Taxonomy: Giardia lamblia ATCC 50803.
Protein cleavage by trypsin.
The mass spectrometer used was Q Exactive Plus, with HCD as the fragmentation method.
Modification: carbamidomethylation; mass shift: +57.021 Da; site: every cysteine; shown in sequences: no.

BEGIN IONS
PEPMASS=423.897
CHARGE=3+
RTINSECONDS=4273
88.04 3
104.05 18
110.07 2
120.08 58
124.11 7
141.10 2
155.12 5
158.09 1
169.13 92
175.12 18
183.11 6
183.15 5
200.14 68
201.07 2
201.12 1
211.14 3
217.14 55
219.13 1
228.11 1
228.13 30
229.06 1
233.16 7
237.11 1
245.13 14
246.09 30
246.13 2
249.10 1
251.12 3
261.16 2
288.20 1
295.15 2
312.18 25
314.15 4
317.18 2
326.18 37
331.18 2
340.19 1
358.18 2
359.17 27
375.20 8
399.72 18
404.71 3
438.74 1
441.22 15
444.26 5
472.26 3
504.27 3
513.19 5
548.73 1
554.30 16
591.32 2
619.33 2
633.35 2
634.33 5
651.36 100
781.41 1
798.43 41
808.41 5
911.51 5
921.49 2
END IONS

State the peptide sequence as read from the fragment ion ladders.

Neutral mass 1268.669 Da (precursor m/z 423.897, 3+).

The y series goes from the C-terminus, and its starting value is water plus a proton (19.018):
y1 175.12: +156.10 = R
y2 312.18: +137.06 = H
y3 441.22: +129.04 = E
y4 554.30: +113.08 = L/I
y5 651.36: +97.06 = P
y6 798.43: +147.07 = F
y7 911.51: +113.08 = L/I
Taking the last y ion from MH+ leaves 358.17 = a gap (residues unknown)

b ions read from the N-terminal end; the starting point is a proton (1.007):
b2 245.13: +244.12 = perhaps F + P, or L/I + M (order unknown)
b3 359.17: +114.04 = N
b4 472.26: +113.09 = L/I
b5 619.33: +147.07 = F

Putting the steps together: [244.12]NLFPLEHR. This is not a full sequence. I and L are not distinguished.

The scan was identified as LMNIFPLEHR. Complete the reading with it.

244.12 Da is LM, whose residues add up to 244.125.
The peptide's calculated mass is 1268.670 Da.

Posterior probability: 0.99
Interpreted peaks:
651.36: y5
200.14: int(NI-28)
120.08: imm F
217.14: a2
798.43: y6
326.18: y5^2
246.09: int(MN)
228.13: int(NI)
359.17: b3
312.18: y2
104.05: imm M
175.12: y1
399.72: y6^2
554.30: y4
441.22: y3
245.13: b2
375.20: int(NIF)
233.16: int(IF-28)
183.15: int(PL-28)
911.51: y7
634.33: y5-17
444.26: a4
472.26: b4
504.27: y8-18^2
211.14: int(PL)
295.15: y2-17
261.16: int(IF)
619.33: b5
633.35: y5-18
317.18: y5-18^2
110.07: imm H
158.09: y1-17
781.41: y6-17
340.19: int(PLE)